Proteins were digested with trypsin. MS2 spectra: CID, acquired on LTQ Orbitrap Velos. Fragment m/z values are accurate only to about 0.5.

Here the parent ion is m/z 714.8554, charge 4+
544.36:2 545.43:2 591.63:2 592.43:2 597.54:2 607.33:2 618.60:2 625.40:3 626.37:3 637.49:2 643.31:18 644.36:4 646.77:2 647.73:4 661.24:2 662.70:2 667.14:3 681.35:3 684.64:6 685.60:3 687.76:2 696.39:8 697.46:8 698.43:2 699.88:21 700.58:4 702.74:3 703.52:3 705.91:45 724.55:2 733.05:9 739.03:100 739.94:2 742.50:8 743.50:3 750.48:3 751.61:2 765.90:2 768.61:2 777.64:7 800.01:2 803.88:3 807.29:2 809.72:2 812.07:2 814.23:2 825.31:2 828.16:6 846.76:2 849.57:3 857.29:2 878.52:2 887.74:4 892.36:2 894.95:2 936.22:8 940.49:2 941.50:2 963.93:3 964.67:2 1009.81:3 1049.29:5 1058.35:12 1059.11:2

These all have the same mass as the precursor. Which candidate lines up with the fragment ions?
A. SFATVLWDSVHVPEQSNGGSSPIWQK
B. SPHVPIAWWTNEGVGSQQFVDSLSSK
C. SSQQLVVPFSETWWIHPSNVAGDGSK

C - SSQQLVVPFSETWWIHPSNVAGDGSK.

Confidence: 99%
Peak labels: 544.36 [b5]; 643.31 [b6]; 644.36 [b6 isotope]; 699.88 [y19-H2O^3]; 705.91 [y19^3]; 733.05 [y20-H2O^3 or y20-NH3^3]; 739.03 [y20^3]; 742.50 [b7]; 743.50 [b7 isotope]; 936.22 [y17^2]; 1058.35 [y19^2]